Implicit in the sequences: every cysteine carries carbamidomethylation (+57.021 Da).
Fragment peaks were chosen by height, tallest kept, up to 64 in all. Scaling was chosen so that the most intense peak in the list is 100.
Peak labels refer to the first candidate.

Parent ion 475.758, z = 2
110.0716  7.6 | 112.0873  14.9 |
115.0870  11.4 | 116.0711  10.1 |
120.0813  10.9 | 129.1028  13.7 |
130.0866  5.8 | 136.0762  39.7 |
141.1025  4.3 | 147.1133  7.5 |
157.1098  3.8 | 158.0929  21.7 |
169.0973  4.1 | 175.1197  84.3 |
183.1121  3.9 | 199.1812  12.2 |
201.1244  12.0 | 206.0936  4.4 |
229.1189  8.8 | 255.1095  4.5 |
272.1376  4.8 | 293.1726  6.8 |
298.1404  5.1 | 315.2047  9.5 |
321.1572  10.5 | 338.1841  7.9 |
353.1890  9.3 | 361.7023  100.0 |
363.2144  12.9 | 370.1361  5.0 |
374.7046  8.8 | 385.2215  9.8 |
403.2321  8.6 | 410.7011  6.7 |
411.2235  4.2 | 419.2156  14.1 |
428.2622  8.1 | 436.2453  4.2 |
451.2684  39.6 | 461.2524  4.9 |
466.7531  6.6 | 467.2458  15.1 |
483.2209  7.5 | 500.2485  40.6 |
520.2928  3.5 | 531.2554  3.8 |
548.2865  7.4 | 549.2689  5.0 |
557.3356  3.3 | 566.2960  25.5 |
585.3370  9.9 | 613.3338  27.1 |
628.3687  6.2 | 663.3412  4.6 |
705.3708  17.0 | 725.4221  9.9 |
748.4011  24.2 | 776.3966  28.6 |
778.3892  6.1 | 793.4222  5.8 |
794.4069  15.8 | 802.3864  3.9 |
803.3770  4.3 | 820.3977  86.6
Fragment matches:
175.12 y1+
338.18 y2+
451.27 y3+
566.30 y4+
361.70 y5++
419.22 y6++
229.12 b2+
385.22 b3+
500.25 b4+
613.33 b5+
776.40 b6+
157.11 y1-H2O+
158.09 y1-NH3+
321.16 y2-NH3+
548.29 y4-H2O+
549.27 y4-NH3+
705.37 y5-NH3+
353.19 y5-NH3++
820.40 y6-NH3+
410.70 y6-NH3++
483.22 b4-NH3+
201.12 a2+
585.34 a5+
748.40 a6+
466.75 precursor-H2O++
467.25 precursor-NH3++
272.14 internal DR
112.09 R-NH3 immonium
136.08 Y immonium
Sequence: IDRDLYR (confidence 0.99)
Mods: none
Elemental formula: C41H67N13O13
Calculated monoisotopic mass: 949.4981 Da
Explained intensity: 74%
Cleavages seen: 6 of 6
Species: Homo sapiens
Termini: one end was not made by the enzyme

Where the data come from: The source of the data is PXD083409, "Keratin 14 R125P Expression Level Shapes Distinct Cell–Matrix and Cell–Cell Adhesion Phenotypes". Sample origin: Homo sapiens. The sample: material: integrin adhesion complexes from keratinocytes; time: 72 h culture; extract: DTBP-crosslinked integrin adhesion complex isolation, in-gel trypsin digestion. The sample was digested using trypsin. The experiment used Q Exactive HF as its mass spectrometer.